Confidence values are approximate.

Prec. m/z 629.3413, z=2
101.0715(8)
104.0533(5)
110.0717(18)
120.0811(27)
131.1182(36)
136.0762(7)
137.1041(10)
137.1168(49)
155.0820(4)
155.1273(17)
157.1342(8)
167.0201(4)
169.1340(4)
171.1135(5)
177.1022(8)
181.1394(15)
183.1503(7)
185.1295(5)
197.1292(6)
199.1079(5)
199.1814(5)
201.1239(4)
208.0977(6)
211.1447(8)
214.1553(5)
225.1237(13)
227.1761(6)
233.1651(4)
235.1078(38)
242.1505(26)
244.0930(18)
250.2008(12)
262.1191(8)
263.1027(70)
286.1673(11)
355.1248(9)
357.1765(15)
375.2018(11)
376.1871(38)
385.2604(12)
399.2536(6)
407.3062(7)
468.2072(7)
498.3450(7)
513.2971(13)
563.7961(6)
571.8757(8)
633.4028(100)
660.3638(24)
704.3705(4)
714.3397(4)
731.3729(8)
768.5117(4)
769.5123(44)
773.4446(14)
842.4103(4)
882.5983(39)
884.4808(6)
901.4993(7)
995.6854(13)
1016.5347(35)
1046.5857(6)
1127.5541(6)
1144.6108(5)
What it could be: {"LQDQIFNLMK[Label:13C(6)15N(2)]": "99%"}
PTMs: a heavy SILAC label on K10 | Formula: C50[13C]6H92N12[15N]2O16S | Calculated mass: 1256.6678 Da | From protein: Regulator of G-protein signaling 10 (RGS10, O43665) | Location: 130-139 | Order not fixed by the main ion series: none
Interpreted peaks:
imm(Q) 101.07
imm(M) 104.05
imm(F) 120.08
y1-H2O 137.12
y1 155.13
a2 214.16
b2-NH3 225.12
b2 242.15
y2 286.17
b3 357.18
internal IFN 375.20
y3 399.25
b4-NH3 468.21
y4 513.30
y9-H2O++ 563.80
y5 660.36
y6 773.44
b7-NH3 842.41
y7-NH3 884.48
y7 901.50
y8 1016.53
y9-NH3 1127.55
y9 1144.61

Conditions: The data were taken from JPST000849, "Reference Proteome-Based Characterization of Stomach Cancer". In terms of species, the sample is from Homo sapiens. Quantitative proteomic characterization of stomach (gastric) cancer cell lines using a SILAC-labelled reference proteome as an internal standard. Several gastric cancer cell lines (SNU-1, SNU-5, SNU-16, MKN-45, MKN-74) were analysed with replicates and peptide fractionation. Sample details: strain: SNU-1; material: cells; health: stomach cancer; fraction: fraction 7. The digestion used trypsin. Acquisition details: instrument Q Exactive, fragmentation HCD.